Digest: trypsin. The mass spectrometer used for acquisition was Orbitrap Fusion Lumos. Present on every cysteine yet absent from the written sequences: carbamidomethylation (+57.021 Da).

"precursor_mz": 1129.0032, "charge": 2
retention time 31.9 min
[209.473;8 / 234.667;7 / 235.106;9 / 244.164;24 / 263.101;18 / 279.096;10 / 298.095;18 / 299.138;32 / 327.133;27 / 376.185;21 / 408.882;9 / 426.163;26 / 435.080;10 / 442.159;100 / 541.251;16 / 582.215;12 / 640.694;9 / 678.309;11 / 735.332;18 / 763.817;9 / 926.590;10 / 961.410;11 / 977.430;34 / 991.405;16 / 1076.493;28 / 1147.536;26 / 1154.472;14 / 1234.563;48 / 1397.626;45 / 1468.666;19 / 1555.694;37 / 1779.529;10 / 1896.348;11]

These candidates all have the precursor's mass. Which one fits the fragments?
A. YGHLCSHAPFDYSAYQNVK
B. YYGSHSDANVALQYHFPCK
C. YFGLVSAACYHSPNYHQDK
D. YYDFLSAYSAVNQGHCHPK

The answer is D, YYDFLSAYSAVNQGHCHPK.

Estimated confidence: 0.99
Peak assignments: int AY (235.106), y2 (244.164), int DF (263.101), int YD (279.096), int HC (298.095), a2 (299.138), b2 (327.133), int DFL (376.185), int YDF (426.163), b3 (442.159), y4 (541.251), y5 (678.309), y6 (735.332), y8 (977.430), y9 (1076.493), y10 (1147.536), y11 (1234.563), y12 (1397.626), y13 (1468.666), y14 (1555.694)